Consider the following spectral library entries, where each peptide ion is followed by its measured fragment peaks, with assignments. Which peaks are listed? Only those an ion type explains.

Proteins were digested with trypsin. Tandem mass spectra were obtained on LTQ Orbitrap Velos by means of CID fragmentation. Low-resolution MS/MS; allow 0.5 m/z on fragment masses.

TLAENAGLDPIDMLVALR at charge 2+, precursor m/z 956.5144
359.30	12 y3
458.39	7 y4
511.34	3 b5-H2O
512.22	6 b5-NH3
571.31	7 y5
582.26	11 b6-H2O
583.37	11 b6-NH3
600.24	10 b6
639.42	4 b7-H2O
640.40	7 b7-NH3
657.36	3 b7
702.53	8 y6
749.38	5 y14++
752.37	9 b8-H2O
753.37	20 b8-NH3
754.43	5 b8-NH3 M+1
770.37	11 b8
817.52	16 y7
818.50	5 y7 M+1
849.65	12 y16++
867.49	4 b9-H2O
868.53	11 b9-NH3
885.42	31 b9
886.48	8 b9 M+1
1027.62	96 y9
1028.64	34 y9 M+1
1078.55	4 b11-NH3
1095.59	5 b11
1142.64	100 y10
1143.65	43 y10 M+1
1210.69	4 b12
1255.87	16 y11
1256.84	7 y11 M+1
1312.78	68 y12
1313.75	33 y12 M+1
1383.81	19 y13
1384.87	9 y13 M+1
1454.68	5 b14
1497.92	12 y14
1498.95	7 y14 M+1
1536.84	5 b15-NH3
1553.96	8 b15
1554.87	6 b15 M+1
1624.85	4 b16
1721.04	4 b17-NH3
1738.00	7 b17
1738.93	7 b17 M+1
Match probability: 0.99

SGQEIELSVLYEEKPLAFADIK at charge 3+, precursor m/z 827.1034
402.11	3 b4
515.24	5 b5
712.53	9 y12++
757.38	6 b7
769.09	8 y13++
773.35	12 y20-H2O+++
777.39	3 y7
779.24	9 y20+++
818.75	4 y14++
862.17	29 y15++
874.61	8 y8
875.65	2 y8 M+1
918.76	23 y16++
925.56	2 b9-H2O
983.29	100 y17++
1039.86	49 y18++
1104.38	51 y19++
1168.24	3 y20++
Match probability: 0.99